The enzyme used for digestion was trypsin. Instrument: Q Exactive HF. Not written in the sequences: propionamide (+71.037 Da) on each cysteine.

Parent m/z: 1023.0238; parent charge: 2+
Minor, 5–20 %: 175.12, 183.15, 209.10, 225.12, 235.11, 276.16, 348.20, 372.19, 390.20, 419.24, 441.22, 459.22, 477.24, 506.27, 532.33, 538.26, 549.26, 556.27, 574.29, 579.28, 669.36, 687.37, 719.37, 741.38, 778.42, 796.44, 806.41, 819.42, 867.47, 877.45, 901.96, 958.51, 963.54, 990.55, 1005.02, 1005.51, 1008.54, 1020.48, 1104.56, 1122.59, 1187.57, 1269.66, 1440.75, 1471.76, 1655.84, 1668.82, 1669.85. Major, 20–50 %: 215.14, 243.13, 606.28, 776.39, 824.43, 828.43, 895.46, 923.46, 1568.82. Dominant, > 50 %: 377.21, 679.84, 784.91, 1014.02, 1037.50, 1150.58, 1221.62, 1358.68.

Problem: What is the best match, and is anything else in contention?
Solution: ELFSPLHALNFGIGGDTTR
How sure: secure

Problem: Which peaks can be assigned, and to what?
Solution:
mz,ion
175.12,y1
276.16,y2
377.21,y3
549.26,y5
606.28,y6
719.37,y7
776.39,y8
923.46,y9
1037.50,y10
1150.58,y11
1221.62,y12
1358.68,y13
679.84,y13++
1471.76,y14
1568.82,y15
784.91,y15++
1655.84,y16
828.43,y16++
901.96,y17++
958.51,y18++
243.13,b2
390.20,b3
477.24,b4
574.29,b5
687.37,b6
824.43,b7
895.46,b8
1008.54,b9
1122.59,b10
1269.66,b11
1668.82,b16
1020.48,y10-NH3
819.42,y16-H2O++
225.12,b2-H2O
372.19,b3-H2O
459.22,b4-H2O
556.27,b5-H2O
669.36,b6-H2O
806.41,b7-H2O
877.45,b8-H2O
990.55,b9-H2O
215.14,a2
796.44,a7
867.47,a8
1014.02,p-H2O++
209.10,int. HA
235.11,int. FS
348.20,int. PLH
419.24,int. PLHA
532.33,int. PLHAL

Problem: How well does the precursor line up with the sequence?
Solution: Theoretical m/z 1023.0262; mass error -2.3 ppm.

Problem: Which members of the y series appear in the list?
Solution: y1, y2, y3, y5, y6, y7, y8, y9, y10, y11, y12, y13, y14, y15, y16, y17 and y18.

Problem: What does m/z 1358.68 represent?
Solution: The signal at m/z 1358.68 is annotated y13: the last 13 residues (HALNFGIGGDTTR), charge 1+.

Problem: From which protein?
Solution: Platelet-activating factor acetylhydrolase IB subunit alpha2 (PAFAH1B2P68402, P68401), residues 61 to 79; it is shared, with other genes numbering 1.